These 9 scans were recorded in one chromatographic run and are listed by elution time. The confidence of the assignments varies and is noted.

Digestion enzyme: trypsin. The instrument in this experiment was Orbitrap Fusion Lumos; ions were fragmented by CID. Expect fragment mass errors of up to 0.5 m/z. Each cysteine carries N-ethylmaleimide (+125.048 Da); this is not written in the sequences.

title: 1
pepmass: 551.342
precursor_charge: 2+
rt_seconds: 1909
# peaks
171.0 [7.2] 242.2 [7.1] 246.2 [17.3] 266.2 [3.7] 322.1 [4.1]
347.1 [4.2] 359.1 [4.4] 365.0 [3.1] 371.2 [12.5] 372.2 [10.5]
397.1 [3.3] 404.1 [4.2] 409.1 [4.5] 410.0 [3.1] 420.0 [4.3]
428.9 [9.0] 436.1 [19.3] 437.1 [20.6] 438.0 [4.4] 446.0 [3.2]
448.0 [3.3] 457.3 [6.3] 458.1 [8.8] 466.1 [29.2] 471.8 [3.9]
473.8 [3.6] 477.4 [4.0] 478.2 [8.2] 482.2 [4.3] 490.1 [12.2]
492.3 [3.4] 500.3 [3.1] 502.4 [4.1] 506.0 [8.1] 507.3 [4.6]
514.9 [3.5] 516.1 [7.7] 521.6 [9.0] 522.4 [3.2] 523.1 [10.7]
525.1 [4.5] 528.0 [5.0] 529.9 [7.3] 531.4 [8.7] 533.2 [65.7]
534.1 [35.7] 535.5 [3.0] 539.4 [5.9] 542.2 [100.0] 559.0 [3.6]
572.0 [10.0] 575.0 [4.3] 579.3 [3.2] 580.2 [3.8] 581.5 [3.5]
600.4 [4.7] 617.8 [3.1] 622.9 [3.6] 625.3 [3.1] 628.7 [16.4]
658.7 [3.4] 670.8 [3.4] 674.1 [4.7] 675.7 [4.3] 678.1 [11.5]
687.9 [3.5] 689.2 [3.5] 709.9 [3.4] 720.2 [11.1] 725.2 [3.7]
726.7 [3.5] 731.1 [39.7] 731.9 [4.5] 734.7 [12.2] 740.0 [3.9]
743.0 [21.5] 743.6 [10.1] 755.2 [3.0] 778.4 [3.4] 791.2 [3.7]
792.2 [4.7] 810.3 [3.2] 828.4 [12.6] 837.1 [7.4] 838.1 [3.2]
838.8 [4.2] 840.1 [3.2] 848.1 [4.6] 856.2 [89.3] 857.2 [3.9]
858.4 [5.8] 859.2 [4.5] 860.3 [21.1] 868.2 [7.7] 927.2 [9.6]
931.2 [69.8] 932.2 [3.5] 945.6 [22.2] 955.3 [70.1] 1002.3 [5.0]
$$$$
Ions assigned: y3 +IVK 359.1, y6 +VGY 678.1, y7 +I 791.2, y9 +PG 945.6, b5 523.1, b6 +G 580.2, b7 +Y 743.0, b8 +I 856.2, b9 +V 955.3, b9^2 478.2, b5-17 506.0, b7-18 725.2, parent-18^2 542.2, b8 iso1 857.2
Sequences that fit:
#1 RPGIVGYIVK 95%
Order taken from the database: P2-G3

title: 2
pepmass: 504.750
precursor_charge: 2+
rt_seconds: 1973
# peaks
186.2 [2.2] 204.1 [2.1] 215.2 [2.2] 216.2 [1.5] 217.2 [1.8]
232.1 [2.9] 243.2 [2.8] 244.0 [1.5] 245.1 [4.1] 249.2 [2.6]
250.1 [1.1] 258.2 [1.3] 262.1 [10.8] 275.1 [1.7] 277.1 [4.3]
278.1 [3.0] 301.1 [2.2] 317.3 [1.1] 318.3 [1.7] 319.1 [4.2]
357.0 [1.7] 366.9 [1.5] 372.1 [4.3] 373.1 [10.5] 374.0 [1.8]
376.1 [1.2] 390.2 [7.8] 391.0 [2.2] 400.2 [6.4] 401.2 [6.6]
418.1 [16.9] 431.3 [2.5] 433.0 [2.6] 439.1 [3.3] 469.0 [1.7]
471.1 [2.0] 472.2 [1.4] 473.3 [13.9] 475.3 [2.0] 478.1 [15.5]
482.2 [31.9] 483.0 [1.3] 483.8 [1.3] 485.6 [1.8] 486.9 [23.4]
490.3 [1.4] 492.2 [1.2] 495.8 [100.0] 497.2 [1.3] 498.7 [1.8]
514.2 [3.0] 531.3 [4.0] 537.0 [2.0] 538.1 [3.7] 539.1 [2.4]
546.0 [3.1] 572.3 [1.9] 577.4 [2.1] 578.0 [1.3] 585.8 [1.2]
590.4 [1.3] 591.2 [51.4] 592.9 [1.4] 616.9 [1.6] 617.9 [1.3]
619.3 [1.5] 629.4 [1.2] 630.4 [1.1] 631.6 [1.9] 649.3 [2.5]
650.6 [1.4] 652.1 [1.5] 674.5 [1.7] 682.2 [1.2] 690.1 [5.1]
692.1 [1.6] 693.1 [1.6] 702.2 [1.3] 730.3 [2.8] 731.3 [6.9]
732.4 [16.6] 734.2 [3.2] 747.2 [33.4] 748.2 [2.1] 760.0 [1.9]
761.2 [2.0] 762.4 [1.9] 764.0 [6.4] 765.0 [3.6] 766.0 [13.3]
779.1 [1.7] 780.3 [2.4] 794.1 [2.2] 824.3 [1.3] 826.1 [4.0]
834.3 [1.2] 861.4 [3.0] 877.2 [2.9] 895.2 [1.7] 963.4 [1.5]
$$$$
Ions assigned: -
Sequences that fit: no reliable match

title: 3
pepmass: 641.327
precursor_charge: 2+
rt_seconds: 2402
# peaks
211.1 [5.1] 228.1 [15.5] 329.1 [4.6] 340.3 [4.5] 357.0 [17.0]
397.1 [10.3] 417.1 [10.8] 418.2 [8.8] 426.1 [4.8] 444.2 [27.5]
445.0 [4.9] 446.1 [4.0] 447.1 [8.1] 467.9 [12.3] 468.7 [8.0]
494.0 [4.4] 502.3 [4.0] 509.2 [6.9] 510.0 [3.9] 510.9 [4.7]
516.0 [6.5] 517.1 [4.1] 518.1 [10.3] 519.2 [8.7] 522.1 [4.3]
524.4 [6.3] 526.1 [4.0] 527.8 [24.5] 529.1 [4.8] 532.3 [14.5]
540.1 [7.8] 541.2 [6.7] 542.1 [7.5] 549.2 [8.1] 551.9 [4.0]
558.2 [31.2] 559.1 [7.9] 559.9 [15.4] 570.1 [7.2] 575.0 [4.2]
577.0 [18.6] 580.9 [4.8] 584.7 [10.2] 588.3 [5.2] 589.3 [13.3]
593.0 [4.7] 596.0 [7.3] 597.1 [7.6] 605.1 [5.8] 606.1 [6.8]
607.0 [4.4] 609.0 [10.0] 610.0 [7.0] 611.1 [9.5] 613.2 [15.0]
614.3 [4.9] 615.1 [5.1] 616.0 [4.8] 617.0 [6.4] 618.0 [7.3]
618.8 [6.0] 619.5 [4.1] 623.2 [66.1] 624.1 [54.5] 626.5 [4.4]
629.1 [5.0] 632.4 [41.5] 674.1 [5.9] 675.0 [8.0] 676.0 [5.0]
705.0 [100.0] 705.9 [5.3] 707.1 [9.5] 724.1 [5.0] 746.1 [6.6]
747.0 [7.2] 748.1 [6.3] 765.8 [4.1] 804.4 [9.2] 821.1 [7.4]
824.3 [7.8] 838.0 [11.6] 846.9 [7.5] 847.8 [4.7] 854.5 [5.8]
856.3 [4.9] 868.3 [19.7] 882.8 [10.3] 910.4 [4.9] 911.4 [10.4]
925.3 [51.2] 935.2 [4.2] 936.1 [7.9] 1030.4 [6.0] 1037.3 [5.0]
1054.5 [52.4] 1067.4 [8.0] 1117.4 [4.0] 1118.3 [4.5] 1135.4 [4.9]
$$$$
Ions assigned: -
Sequences that fit: unknown

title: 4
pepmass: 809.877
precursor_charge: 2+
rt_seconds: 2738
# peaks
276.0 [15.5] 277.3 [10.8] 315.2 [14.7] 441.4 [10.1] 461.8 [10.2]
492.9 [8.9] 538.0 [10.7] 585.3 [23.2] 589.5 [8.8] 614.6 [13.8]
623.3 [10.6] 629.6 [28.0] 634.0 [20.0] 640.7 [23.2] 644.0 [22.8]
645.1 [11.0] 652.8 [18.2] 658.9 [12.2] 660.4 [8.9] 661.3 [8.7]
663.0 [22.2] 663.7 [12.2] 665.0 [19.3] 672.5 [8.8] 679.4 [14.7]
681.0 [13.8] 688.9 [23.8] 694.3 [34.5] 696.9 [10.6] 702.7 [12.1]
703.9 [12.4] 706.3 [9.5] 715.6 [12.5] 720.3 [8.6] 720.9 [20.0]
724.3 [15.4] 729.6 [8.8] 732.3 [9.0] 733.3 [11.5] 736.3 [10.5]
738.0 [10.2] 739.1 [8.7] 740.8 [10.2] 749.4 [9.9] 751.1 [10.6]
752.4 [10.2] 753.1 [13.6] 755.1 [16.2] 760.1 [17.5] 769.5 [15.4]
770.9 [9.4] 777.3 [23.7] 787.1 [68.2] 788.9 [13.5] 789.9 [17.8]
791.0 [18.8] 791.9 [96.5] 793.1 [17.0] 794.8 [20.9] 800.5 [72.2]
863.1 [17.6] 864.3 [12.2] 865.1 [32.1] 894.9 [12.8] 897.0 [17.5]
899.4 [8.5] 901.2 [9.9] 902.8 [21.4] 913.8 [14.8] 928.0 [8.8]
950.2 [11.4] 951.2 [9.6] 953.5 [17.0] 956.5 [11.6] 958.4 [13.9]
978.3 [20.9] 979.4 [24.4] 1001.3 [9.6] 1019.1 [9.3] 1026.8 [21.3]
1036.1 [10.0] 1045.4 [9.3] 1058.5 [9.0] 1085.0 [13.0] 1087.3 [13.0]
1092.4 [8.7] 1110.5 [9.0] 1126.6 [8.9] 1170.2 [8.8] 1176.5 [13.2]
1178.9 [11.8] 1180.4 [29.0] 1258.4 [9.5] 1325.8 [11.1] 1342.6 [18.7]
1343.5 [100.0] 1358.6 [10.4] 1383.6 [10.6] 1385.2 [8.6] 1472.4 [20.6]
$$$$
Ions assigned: -
Sequences that fit: no peptide assigned

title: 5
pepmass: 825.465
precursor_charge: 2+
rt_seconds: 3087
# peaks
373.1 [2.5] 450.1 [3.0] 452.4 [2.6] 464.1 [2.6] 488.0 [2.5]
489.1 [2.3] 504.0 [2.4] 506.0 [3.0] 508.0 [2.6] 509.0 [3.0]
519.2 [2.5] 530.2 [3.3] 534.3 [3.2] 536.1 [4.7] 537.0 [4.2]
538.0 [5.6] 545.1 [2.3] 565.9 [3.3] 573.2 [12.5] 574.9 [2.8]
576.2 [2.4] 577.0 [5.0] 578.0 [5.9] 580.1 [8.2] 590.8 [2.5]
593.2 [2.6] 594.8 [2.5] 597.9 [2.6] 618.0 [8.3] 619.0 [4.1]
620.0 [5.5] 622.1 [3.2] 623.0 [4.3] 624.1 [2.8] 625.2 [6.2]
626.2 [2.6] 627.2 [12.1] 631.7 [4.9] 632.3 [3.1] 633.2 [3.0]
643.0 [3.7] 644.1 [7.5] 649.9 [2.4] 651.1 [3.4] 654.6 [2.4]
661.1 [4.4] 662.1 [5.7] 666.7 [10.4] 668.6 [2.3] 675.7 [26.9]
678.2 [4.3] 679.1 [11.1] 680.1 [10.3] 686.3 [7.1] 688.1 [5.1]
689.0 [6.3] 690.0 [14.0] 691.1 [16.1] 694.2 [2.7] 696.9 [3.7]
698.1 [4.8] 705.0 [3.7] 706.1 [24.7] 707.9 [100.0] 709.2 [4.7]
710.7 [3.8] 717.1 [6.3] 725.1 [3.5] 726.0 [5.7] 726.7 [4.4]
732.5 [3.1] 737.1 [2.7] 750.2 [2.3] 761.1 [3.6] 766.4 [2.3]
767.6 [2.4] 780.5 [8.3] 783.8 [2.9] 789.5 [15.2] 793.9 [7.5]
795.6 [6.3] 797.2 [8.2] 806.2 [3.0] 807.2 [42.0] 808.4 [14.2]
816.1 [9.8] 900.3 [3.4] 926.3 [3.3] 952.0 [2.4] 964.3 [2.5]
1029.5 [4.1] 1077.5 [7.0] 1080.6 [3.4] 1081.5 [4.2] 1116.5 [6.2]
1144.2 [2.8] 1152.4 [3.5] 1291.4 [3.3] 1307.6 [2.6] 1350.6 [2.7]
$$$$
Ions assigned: y5 573.2, y6 +L 686.3, y9 +ETI 1029.5, y10 +S 1116.5, y11^2 +H 627.2, y12 +P 1350.6, y12^2 675.7, b5 534.3, b7 +SE 750.2, b9 +TI 964.3, b10 +L 1077.5, y12-18^2 666.7, a6 593.2, parent-18^2 816.1
Sequences that fit:
#1 VVTPHSETILPSITR 80%

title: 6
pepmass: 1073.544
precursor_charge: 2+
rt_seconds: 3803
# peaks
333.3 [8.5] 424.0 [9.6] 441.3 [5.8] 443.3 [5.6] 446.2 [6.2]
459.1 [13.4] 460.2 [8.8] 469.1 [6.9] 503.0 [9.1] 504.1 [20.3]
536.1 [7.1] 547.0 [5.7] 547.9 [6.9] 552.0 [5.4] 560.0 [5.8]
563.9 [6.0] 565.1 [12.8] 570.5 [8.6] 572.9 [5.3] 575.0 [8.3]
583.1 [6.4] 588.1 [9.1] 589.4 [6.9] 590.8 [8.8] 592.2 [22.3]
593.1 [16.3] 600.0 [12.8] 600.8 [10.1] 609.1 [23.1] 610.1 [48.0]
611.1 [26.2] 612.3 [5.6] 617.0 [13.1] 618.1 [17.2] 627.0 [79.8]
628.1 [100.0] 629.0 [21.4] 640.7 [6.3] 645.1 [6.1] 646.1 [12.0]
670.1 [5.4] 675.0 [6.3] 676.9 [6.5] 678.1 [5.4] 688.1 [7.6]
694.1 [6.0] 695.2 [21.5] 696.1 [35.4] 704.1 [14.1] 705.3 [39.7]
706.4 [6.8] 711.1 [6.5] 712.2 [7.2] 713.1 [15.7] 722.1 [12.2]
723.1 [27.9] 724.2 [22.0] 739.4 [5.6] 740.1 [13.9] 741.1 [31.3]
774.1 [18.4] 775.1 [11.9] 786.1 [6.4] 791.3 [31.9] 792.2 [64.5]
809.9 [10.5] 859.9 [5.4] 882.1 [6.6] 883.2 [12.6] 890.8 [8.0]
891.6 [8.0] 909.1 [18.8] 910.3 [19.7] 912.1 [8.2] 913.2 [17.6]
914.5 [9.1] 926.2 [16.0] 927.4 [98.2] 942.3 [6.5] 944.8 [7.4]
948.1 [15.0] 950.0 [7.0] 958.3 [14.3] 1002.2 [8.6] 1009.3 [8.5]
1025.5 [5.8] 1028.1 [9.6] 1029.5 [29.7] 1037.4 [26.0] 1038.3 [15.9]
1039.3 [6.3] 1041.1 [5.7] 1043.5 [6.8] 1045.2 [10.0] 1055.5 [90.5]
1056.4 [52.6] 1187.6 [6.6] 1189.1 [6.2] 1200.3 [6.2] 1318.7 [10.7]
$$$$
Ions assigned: -
Sequences that fit: not identified

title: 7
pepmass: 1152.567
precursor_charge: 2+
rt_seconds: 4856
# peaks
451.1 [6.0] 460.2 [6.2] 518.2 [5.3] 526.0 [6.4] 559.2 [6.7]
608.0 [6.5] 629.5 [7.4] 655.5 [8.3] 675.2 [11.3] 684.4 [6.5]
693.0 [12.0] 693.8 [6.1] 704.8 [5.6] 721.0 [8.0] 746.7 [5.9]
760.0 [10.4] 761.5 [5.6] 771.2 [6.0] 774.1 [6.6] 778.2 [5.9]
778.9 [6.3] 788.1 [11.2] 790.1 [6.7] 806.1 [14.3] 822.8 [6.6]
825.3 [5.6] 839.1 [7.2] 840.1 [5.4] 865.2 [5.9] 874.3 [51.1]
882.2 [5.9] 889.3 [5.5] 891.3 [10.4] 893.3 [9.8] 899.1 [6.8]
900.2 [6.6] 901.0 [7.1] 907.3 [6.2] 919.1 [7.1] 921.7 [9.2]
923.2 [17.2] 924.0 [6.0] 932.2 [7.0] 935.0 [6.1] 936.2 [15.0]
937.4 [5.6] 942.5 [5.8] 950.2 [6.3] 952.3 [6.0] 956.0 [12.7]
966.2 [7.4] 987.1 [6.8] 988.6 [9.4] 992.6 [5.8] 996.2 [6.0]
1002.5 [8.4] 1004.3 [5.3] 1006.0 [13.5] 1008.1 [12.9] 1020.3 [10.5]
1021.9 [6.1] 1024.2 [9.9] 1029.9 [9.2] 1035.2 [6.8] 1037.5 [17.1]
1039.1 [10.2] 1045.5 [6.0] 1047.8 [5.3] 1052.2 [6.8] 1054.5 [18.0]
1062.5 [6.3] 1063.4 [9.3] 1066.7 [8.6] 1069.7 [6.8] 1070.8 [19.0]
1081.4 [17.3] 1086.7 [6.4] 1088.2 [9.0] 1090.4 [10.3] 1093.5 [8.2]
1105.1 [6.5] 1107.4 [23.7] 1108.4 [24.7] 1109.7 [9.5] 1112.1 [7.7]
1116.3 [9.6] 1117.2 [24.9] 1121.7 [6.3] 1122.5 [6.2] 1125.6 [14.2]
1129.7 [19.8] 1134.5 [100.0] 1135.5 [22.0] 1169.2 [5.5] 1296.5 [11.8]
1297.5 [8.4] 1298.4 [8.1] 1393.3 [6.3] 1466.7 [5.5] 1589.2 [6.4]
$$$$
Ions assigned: -
Sequences that fit: unknown

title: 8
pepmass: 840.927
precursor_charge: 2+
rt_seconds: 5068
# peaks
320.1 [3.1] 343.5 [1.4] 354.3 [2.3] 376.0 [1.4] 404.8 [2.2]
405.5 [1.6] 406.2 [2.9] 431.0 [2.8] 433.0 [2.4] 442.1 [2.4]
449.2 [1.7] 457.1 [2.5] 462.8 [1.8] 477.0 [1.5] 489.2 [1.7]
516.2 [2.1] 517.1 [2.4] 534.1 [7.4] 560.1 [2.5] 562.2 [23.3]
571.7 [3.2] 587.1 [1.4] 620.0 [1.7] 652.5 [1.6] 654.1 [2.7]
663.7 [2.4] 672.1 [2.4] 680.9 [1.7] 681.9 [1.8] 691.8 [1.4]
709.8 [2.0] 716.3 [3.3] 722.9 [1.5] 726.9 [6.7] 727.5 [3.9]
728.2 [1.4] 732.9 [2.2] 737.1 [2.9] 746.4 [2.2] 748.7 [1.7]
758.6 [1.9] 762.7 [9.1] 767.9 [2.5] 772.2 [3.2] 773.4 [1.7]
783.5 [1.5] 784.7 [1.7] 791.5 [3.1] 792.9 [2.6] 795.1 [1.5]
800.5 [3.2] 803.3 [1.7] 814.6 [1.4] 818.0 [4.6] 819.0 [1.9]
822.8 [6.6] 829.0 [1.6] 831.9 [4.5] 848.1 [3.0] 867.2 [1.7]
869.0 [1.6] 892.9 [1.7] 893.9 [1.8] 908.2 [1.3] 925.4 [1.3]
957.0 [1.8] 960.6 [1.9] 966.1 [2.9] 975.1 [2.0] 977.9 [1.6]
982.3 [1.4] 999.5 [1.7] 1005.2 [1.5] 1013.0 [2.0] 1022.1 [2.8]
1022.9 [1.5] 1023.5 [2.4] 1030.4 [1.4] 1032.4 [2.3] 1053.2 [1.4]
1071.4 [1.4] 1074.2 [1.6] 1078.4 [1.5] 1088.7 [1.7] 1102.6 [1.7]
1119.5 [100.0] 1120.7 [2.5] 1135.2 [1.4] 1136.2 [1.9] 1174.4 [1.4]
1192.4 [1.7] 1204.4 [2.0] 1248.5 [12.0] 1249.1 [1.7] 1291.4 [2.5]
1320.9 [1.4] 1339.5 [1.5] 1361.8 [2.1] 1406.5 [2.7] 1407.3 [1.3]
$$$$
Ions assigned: y11 1119.5, y11^2 560.1, y12 +E 1248.5, y14^2 +YL 762.7, b3 +GVY 320.1, b4 +L 433.0, b5 +E 562.2, b7 +PG 716.3, b11 1204.4, b12 +S 1291.4, b13 +D 1406.5, a5 534.1, parent-18^2 831.9, b13 iso1 1407.3
Sequences that fit:
#1 GVYLEPGEVFISDGAK 90%
Order taken from the database: G1-V2, P6-G7, E8-I11, G14-K16

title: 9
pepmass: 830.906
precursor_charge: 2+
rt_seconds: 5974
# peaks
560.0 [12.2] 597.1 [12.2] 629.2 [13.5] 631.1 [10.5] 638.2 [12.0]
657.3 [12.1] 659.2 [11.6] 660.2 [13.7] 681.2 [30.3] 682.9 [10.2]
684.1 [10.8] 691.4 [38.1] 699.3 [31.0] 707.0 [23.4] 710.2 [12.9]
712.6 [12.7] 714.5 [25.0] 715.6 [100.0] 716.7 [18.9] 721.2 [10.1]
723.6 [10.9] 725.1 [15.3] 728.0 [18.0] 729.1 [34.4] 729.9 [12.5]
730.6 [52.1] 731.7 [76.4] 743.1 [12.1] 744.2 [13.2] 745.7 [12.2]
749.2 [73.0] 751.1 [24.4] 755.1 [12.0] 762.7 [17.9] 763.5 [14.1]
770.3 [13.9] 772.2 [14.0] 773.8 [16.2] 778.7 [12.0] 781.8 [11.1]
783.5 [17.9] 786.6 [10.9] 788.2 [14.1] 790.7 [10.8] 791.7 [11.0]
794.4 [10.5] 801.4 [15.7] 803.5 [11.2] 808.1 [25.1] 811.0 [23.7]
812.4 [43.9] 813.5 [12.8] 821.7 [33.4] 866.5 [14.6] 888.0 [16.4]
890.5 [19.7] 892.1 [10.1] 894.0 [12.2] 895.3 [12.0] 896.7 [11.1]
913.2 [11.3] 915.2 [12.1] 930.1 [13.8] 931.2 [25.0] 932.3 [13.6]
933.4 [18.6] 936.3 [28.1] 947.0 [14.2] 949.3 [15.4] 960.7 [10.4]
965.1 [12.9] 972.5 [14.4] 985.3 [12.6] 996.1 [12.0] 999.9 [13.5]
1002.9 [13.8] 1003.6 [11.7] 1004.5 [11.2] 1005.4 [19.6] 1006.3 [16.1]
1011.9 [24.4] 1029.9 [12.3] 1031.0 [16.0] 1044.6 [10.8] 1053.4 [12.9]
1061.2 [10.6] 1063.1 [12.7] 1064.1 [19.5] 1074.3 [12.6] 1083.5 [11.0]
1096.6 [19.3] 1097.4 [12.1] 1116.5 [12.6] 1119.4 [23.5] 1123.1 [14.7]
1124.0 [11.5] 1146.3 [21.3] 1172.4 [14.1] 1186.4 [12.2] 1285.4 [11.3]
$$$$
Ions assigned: -
Sequences that fit: unidentified